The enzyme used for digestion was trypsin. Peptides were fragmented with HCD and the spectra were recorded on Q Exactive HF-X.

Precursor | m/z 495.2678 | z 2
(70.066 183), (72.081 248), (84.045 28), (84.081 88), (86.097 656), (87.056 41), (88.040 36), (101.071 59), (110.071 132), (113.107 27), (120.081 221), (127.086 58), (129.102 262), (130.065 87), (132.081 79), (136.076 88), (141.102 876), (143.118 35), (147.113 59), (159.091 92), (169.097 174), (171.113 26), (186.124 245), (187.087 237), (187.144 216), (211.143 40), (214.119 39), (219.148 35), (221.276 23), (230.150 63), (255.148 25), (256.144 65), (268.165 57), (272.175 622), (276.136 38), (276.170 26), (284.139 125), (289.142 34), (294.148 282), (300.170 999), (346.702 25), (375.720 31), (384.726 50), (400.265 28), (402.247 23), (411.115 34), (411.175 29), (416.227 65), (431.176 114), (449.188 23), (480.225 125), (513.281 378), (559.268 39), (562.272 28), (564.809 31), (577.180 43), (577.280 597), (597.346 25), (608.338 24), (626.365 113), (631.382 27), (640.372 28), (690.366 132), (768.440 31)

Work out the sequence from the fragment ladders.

Precursor m/z 495.2678, charge 2+, neutral mass 988.521 Da.

Series: y; read from: C-terminus; start: water plus a proton (19.018):
y1 147.113: +128.095 = K
y2 294.148: +147.035 = M(+15.99)
y3 480.225: +186.077 = W
y4 577.280: +97.055 = P
y5 690.366: +113.086 = L/I
Beyond the last y ion, up to the whole peptide (MH+): 299.16 = a gap consistent with L/I + W

What the steps support is {299.16}LPWM[Oxidation]K; they leave the rest open. Any L could be I.

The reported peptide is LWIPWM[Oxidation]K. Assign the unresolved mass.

The gap of 299.16 is LW, calculated 299.163.
The peptide's calculated mass is 988.520 Da.

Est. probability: 98%
Explained peaks:
y1 147.113
y2 294.148
y3 480.225
y4 577.280
y4 2+ 289.142
y5 690.366
b2 300.170
y1-H2O 129.102
y2-CH4SO 230.150
y2-H2O 276.136
y3-CH4SO 416.227
y4-CH4SO 513.281
y4-H2O 559.268
y5-CH4SO 626.365
a2 272.175
internal IP 211.143
internal PW-CO 256.144
internal PW 284.139
internal PWM[Oxidation] 431.176
imm P 70.066
imm K-NH3 84.081
imm L/I 86.097
imm W 159.091